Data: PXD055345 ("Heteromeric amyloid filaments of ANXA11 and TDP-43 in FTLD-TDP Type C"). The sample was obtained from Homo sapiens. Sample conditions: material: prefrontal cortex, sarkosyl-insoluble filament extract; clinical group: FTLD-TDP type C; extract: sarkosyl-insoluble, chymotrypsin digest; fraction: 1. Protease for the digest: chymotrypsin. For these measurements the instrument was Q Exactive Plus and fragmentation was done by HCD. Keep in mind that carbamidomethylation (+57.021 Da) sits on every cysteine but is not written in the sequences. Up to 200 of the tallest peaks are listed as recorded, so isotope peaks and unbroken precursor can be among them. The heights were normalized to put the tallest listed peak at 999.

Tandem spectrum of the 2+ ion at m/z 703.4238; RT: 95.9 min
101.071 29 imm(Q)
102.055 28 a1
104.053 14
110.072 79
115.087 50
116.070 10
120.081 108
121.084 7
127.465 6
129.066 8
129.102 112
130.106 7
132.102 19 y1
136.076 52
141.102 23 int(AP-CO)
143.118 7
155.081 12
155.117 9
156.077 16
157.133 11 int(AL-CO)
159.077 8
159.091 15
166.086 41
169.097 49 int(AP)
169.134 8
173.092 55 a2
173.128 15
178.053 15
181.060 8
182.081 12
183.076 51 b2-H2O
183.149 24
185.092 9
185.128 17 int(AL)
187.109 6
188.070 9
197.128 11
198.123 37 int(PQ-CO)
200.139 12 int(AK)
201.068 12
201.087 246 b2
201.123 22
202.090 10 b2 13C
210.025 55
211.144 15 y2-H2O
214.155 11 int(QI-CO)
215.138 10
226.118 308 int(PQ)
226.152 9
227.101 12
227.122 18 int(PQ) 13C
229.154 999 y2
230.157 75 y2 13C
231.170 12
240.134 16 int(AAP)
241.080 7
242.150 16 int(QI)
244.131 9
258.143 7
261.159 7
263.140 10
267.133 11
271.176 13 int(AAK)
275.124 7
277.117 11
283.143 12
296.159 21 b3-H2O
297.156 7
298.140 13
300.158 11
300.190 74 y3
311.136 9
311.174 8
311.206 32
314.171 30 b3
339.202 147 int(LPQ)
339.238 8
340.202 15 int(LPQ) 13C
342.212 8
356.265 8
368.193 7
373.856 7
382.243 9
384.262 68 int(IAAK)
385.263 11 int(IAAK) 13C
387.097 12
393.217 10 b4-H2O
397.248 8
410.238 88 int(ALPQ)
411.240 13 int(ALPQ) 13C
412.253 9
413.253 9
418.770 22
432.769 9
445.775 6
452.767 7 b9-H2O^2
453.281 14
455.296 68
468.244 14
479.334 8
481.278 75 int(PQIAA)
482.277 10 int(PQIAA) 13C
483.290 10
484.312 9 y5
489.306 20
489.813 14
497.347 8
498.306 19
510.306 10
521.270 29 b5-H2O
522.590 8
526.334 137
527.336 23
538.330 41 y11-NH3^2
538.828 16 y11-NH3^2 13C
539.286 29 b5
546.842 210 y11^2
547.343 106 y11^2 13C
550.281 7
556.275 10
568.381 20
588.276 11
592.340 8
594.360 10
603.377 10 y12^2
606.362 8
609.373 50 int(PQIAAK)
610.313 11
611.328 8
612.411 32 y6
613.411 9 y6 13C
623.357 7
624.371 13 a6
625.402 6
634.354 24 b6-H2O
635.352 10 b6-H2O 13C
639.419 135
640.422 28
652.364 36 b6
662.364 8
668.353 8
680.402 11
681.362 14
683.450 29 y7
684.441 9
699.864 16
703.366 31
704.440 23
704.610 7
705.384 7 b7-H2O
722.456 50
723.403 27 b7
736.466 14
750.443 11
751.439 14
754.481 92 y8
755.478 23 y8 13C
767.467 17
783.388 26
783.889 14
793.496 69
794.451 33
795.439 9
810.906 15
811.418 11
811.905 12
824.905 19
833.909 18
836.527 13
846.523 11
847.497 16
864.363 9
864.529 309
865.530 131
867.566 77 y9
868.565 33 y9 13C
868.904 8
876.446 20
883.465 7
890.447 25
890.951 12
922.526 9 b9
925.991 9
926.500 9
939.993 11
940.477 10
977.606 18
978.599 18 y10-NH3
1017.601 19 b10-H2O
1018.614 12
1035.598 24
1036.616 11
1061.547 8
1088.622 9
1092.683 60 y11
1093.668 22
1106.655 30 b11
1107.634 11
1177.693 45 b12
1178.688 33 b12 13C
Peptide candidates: {"EALPQIAAKIAAPL": "confident"}
Mass error: -0.7 ppm
Explained intensity: 57%
Bond coverage: 10 of 13
Source protein: Flotillin-2 (FLOT2, Q14254)
Residues: 362-375
Taxon: Homo sapiens
Neutral mass: 1404.833 Da
Stretches of unproven order: E1-A2, P4-Q5, I10-A11